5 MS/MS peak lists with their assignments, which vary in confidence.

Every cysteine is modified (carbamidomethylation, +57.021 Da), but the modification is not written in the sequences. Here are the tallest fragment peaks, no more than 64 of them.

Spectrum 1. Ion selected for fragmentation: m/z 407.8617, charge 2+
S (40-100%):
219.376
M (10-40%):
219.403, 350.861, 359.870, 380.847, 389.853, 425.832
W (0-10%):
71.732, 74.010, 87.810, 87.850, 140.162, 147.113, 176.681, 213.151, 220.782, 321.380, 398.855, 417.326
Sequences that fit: none found

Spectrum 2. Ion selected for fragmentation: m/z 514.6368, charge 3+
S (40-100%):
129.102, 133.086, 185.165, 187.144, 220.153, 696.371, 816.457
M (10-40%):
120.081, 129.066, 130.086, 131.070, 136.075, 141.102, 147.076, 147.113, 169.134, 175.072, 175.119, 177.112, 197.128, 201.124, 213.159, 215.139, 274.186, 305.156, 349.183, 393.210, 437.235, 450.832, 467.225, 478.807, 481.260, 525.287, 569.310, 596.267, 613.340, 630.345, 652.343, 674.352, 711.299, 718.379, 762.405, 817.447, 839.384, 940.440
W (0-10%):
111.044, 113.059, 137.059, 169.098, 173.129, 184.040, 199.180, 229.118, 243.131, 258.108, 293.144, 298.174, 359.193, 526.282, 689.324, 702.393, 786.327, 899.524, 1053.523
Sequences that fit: unassigned

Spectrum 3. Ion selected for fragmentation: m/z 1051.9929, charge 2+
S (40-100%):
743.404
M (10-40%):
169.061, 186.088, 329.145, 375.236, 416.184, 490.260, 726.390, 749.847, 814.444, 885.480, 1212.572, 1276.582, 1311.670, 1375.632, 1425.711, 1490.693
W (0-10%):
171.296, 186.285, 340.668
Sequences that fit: none found

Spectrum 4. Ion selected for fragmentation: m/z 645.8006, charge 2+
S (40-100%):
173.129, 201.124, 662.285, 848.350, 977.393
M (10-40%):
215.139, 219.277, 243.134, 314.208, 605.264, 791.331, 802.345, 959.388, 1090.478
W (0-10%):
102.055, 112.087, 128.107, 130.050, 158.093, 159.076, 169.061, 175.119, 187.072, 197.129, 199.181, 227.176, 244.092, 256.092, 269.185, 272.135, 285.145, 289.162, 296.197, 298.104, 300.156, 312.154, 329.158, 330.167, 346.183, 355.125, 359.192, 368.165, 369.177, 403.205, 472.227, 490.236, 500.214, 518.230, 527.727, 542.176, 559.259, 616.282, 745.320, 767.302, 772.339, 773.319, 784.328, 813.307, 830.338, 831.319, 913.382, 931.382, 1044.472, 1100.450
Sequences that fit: not identified

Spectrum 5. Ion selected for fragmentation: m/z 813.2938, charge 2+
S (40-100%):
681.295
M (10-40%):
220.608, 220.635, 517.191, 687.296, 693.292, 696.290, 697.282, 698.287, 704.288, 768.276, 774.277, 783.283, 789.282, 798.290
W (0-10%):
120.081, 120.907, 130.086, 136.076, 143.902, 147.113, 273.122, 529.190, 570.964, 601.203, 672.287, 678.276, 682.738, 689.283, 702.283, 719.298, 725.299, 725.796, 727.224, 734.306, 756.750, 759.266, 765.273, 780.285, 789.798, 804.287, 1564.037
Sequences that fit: unassigned

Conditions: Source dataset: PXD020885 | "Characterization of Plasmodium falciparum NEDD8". Organism: Saccharomyces cerevisiae. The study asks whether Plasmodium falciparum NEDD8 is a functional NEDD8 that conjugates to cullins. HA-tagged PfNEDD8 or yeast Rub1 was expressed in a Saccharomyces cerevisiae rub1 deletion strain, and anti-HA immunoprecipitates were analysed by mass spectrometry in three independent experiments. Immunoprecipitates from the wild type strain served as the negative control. Sample conditions: strain: BY4741; material: anti-HA immunoprecipitate of cell lysate; genotype: wild type; treatment: anti-HA immunoprecipitation; medium: YPD; extract: in-gel tryptic digest. Digested with trypsin. Instrument used: Q Exactive HF. Fragmentation used: HCD.